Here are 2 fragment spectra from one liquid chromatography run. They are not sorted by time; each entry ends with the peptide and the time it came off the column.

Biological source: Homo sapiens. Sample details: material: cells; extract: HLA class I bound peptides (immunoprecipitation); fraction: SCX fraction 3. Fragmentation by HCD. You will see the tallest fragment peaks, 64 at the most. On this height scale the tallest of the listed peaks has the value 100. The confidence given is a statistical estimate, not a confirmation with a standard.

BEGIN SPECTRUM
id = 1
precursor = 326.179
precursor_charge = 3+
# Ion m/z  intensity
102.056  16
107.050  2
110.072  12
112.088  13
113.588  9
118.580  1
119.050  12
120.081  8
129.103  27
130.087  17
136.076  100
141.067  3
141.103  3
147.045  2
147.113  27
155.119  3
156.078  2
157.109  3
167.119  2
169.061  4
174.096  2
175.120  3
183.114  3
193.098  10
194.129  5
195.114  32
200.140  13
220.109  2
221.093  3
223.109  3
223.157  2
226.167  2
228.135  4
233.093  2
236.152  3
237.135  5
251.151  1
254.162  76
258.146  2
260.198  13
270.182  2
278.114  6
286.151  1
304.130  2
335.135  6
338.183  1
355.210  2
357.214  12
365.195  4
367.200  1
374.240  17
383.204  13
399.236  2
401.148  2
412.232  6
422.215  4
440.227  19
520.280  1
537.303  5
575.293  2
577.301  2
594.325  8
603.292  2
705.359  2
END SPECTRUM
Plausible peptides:
#1 RPEGYNLK 0.99
Ions assigned:
- y1+, 147.113
- y2+, 260.198
- y3+, 374.240
- y4+, 537.303
- y5+, 594.325
- b2+, 254.162
- b3+, 383.204
- b4+, 440.227
- b5+, 603.292
- y1-H2O+, 129.103
- y1-NH3+, 130.087
- y3-NH3+, 357.214
- y4-NH3+, 520.280
- y5-NH3+, 577.301
- y6-H2O+, 705.359
- b2-H2O+, 236.152
- b2-NH3+, 237.135
- b2-H2O++, 118.580
- b3-H2O+, 365.195
- b4-H2O+, 422.215
- a2+, 226.167
- a3+, 355.210
- a4+, 412.232
- a5+, 575.293
- int(GY-CO), 193.098
- int(NL-CO), 200.140
- int(GY), 221.093
- int(NL), 228.135
- int(YN), 278.114
- int(GYN), 335.135
- imm. E, 102.056
- imm. R-NH3, 112.088
- imm. Y, 136.076
tR = 37.6 min

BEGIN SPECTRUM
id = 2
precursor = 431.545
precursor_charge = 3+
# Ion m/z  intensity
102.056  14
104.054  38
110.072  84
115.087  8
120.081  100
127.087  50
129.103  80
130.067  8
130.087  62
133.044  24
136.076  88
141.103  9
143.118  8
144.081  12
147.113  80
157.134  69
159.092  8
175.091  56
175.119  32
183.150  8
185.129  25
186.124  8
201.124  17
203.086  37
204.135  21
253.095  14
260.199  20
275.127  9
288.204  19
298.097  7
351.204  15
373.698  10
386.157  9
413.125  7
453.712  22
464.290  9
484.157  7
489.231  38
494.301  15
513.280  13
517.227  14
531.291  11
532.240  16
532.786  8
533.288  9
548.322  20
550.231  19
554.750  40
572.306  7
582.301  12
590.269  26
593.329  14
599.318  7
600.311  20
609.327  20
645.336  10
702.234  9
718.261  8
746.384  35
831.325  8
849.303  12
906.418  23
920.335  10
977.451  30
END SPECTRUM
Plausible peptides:
#1 LAMAC[+57.0215]HDSFLK 0.99
Ions assigned:
- y1+, 147.113
- y2+, 260.199
- y3++, 204.135
- y4+, 494.301
- y5+, 609.327
- y6+, 746.384
- y6++, 373.698
- y7+, 906.418
- y7++, 453.712
- y8+, 977.451
- y8++, 489.231
- y9++, 554.750
- y10++, 590.269
- b2+, 185.129
- y1-H2O+, 129.103
- y1-NH3+, 130.087
- a2+, 157.134
- int(AM-CO), 175.091
- int(AM), 203.086
- int(HD), 253.095
- int(C[+57.0215]H), 298.097
- int(C[+57.0215]HD), 413.125
- imm. M, 104.054
- imm. H, 110.072
- imm. F, 120.081
- imm. C(cam), 133.044
tR = 104.4 min